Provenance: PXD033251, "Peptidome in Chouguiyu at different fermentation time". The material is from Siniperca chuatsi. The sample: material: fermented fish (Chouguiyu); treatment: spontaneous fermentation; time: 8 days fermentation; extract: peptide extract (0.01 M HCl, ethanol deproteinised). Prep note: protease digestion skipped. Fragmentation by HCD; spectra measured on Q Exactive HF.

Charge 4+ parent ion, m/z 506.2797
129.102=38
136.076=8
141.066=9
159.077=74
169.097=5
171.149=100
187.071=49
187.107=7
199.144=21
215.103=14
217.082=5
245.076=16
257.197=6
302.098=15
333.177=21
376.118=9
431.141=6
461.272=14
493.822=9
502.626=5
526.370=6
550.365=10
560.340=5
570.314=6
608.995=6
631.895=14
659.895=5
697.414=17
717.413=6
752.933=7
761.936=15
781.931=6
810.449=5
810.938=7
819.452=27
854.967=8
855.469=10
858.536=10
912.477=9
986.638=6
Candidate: VVDADEMYLKGKLVKKEG
Assignment confidence: 99%
PTMs: none; Chemical formula: C90H152N22O28S; Matched intensity: 74%; Bond coverage: 12 of 17; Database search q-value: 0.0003; Neutral mass: 2021.090 Da
Annotated peaks:
- 171.149: a2
- 187.071: y2-H2O
- 819.452: y14 2+
- 199.144: b2
- 333.177: y3
- 697.414: y12 2+
- 245.076: int. DE
- 761.936: y13 2+
- 302.098: int. DAD
- 215.103: int. VD
- 461.272: y4
- 631.895: y11 2+
- 858.536: y8
- 550.365: y10 2+
- 855.469: y15 2+ isotope
- 493.822: y9 2+
- 376.118: int. DEM
- 912.477: y16 2+
- 136.076: Y immonium
- 854.967: y15 2+
- 187.107: int. VD-CO
- 810.938: y14-NH3 2+
- 752.933: y13-H2O 2+
- 431.141: int. DADE
- 570.314: y15 3+
- 986.638: y9
- 257.197: int. KK
- 810.449: y14-H2O 2+
- 560.340: y5
- 217.082: int. DE-CO